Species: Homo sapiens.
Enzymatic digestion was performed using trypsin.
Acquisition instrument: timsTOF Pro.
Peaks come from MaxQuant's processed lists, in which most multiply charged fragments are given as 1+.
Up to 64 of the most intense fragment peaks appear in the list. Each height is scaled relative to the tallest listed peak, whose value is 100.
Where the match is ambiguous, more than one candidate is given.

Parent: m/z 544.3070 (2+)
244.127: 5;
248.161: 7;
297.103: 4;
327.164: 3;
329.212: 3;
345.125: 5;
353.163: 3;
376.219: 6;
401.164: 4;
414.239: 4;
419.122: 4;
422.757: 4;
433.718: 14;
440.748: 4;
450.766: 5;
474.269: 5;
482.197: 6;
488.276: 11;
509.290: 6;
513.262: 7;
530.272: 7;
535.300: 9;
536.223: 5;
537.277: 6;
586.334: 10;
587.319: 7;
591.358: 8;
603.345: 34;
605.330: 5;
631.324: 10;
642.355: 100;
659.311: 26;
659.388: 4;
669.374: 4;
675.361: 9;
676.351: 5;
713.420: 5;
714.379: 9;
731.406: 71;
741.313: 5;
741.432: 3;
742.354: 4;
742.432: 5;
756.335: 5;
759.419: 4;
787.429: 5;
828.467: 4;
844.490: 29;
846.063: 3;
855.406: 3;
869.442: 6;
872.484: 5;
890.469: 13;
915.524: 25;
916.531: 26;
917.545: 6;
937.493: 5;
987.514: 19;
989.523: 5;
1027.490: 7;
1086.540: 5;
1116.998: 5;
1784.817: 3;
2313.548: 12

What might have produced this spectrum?
ATALQNLQTK (confidence 99%)

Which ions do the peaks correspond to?
244.127 = b3 | 248.161 = y2 | 376.219 = y3 | 414.239 = y7-NH3(2+) | 535.300 = prec-H2O(2+) | 603.345 = y5 | 714.379 = y6-NH3 | 731.406 = y6 | 844.490 = y7 | 915.524 = y8 | 916.531 = y8 M+1

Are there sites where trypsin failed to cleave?
No site was missed.